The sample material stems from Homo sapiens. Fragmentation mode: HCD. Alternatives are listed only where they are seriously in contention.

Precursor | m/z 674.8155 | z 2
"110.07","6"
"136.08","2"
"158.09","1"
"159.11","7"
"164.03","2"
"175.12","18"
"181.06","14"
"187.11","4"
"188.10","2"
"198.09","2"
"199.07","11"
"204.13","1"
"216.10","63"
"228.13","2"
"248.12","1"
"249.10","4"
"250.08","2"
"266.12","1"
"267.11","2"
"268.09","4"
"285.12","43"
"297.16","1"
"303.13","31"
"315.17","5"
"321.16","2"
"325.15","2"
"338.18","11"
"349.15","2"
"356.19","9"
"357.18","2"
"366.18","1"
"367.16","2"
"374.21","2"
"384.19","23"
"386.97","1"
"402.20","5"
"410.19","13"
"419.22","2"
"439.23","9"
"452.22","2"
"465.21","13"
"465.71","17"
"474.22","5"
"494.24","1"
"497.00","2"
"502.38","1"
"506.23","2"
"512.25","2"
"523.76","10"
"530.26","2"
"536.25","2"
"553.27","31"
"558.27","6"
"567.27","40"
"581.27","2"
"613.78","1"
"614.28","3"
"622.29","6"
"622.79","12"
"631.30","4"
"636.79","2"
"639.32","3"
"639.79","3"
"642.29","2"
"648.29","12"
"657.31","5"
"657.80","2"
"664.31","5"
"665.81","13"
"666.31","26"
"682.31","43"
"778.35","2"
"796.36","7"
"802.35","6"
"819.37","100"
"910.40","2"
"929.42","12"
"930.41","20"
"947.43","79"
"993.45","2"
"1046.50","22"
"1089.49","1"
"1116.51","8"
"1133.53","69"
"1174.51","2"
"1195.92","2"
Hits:
* SQSVQHENTYR (confidence 99%)
Modifications: none | Formula: C55H85N19O21 | Explained intensity: 90% | Bonds covered: 10 of 10 | From protein: SREBP regulating gene protein (SPRING1, Q9H741) | Residues: 177-187 | Taxon: Homo sapiens | Observed mass: 1347.616 Da | Order not shown by the fragments: none
Fragment assignments: 110.07 (imm(H)), 136.08 (imm(Y)), 158.09 (y1-NH3+), 159.11 (int(SV-CO)), 175.12 (y1+), 187.11 (int(SV)), 188.10 (a2+), 198.09 (b2-H2O+), 199.07 (b2-NH3+), 216.10 (b2+), 228.13 (int(VQ)), 249.10 (int(HE-H2O)), 266.12 (int(QH)), 267.11 (int(HE)), 285.12 (b3-H2O+), 297.16 (int(QSV-H2O)), 303.13 (b3+), 315.17 (int(QSV)), 321.16 (y2-NH3+), 338.18 (y2+), 374.21 (a4+), 384.19 (b4-H2O+), 402.20 (b4+), 410.19 (y6++), 439.23 (y3+), 452.22 (int(SVQH)), 465.21 (y7-H2O++), 465.71 (y7-NH3++), 474.22 (y7++), 494.24 (int(VQHE)), 506.23 (b9++), 512.25 (b5-H2O+), 523.76 (y8++), 530.26 (b5+), 536.25 (y4-NH3+), 553.27 (y4+), 558.27 (y9-H2O++), 567.27 (y9++), 622.29 (y10-H2O++), 622.79 (y10-NH3++), 631.30 (y10++), 664.31 (y5-H2O+), 665.81 (parent-H2O++), 666.31 (parent-NH3++), 682.31 (y5+), 778.35 (b7-H2O+), 796.36 (b7+), 802.35 (y6-NH3+), 819.37 (y6+), 910.40 (b8+), 929.42 (y7-H2O+), 930.41 (y7-NH3+), 947.43 (y7+), 1046.50 (y8+), 1116.51 (y9-NH3+), 1133.53 (y9+), 1174.51 (b10+)